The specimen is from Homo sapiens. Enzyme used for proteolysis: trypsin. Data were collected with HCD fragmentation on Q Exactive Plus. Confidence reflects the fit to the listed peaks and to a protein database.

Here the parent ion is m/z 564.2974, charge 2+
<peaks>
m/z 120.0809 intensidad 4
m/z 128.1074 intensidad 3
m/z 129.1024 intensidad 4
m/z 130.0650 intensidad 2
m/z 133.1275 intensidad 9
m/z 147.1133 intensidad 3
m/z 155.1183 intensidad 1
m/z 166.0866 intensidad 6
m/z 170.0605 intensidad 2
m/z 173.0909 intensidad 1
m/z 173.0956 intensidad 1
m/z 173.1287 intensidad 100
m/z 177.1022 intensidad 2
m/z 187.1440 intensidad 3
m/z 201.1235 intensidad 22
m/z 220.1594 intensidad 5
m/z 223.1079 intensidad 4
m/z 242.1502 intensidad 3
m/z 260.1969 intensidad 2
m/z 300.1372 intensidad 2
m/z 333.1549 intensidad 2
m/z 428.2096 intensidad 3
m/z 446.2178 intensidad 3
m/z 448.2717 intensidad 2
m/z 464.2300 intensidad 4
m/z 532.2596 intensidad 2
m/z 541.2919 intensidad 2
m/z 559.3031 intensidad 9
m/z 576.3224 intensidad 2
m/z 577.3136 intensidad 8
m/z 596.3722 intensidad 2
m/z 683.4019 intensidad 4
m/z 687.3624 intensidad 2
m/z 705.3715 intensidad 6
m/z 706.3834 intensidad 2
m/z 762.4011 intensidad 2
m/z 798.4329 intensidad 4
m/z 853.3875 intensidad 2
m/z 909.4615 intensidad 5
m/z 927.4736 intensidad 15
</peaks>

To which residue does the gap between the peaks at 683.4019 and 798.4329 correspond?
The residue matching the gap of 115.0310 is aspartate (D), residue mass 115.0269.

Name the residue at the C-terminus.
F = phenylalanine.

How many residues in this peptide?
10 residues.

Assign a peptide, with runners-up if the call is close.
TVEDSK(+4)LQGF - very strong

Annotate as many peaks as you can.
120.0809	imm. F
166.0866	y1
173.1287	a2
201.1235	b2
220.1594	internal-SK(+4)
223.1079	y2
242.1502	internal-LQ
333.1549	y3-H2O
448.2717	internal-DSK(+4)L
464.2300	internal-EDSK(+4)
596.3722	y5
683.4019	y6
798.4329	y7
909.4615	y8-H2O
927.4736	y8

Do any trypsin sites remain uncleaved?
None.

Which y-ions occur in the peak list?
y1, y2, y5, y6, y7 and y8.

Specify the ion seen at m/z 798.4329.
Ion y7 is the peak at m/z 798.4329: the last 7 residues (DSKLQGF), charge 1+.

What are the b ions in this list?
b2.